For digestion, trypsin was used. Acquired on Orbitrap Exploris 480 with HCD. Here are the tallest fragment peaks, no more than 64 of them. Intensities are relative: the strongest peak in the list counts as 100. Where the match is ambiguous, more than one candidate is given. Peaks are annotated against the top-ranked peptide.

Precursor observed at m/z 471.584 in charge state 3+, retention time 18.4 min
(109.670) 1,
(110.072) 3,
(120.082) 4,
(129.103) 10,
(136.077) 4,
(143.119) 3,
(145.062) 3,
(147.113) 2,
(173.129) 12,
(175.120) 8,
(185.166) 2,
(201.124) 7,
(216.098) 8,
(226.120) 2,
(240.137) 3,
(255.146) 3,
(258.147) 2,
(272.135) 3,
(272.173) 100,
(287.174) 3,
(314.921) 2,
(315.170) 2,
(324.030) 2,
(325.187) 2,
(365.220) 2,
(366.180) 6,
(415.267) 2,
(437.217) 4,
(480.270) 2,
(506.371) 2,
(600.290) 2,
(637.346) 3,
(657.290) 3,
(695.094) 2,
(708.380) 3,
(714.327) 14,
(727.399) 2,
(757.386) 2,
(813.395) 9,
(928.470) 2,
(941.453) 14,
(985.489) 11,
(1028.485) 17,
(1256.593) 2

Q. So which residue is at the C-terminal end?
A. Arginine, i.e. R.

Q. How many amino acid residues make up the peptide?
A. Residues: 14.

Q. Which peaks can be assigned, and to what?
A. 272.173 -> y2; 173.129 -> a2; 985.489 -> y9; 175.120 -> y1; 216.098 -> internal SGA; 201.124 -> b2; 366.180 -> internal HLD; 437.217 -> internal AHLD; 136.077 -> imm Y; 240.137 -> b3-H2O; 708.380 -> y6; 637.346 -> y5; 110.072 -> imm H; 145.062 -> internal SG; 255.146 -> y2-NH3; 928.470 -> y8; 315.170 -> internal SGAV; 258.147 -> b3

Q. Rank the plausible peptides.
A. ISGAVGGYAHLDPR (secure, 99%)